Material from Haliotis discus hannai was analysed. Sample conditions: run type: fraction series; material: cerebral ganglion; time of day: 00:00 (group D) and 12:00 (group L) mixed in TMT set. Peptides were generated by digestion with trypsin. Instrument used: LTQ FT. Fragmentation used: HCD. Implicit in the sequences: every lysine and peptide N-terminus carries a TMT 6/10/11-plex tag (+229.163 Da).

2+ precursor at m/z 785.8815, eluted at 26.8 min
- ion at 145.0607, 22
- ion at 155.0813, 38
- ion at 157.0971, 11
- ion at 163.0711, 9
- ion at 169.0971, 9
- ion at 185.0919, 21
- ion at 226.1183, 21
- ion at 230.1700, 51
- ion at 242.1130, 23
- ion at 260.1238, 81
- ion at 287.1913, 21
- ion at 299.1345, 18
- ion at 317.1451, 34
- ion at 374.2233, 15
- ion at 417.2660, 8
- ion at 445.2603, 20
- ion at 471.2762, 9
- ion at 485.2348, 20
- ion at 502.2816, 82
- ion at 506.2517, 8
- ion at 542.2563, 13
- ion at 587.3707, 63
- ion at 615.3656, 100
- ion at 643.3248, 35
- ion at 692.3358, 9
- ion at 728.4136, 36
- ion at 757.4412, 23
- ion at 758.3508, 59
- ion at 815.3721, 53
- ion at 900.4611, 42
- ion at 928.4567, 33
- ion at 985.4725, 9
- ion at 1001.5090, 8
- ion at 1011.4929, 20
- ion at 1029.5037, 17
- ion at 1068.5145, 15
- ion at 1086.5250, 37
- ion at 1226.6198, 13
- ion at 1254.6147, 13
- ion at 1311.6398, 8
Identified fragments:
* 145.0607 = y(2)-H2O
* 155.0813 = int GP
* 157.0971 = int PS-CO
* 163.0711 = y(2)
* 169.0971 = int PA
* 185.0919 = int PS
* 226.1183 = int GPA
* 230.1700 = tag ion
* 242.1130 = y(3)-H2O
* 260.1238 = y(3)
* 287.1913 = b(1)
* 299.1345 = y(4)-H2O
* 317.1451 = y(4)
* 471.2762 = b(3)
* 485.2348 = y(6)
* 542.2563 = y(7)
* 643.3248 = b(5)
* 758.3508 = b(6)
* 815.3721 = b(7)
* 900.4611 = a(8)
* 928.4567 = b(8)
* 1001.5090 = a(9)
* 1011.4929 = b(9)-H2O
* 1029.5037 = b(9)
* 1068.5145 = b(10)-H2O
* 1086.5250 = b(10)
* 1226.6198 = a(12)
* 1254.6147 = b(12)
* 1311.6398 = b(13)
Candidates, best first:
#1 GPSGDDGLTGPAGPSG (0.99)
Mods: only the fixed ones; Precursor error: +0.7 ppm; Matched intensity: 67%; Bond coverage: 11 of 15; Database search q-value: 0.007; Protein: Type I collagen (A0A3G1ZIU1); Position in protein: 1105-1120; Cleavage: one end was not made by the enzyme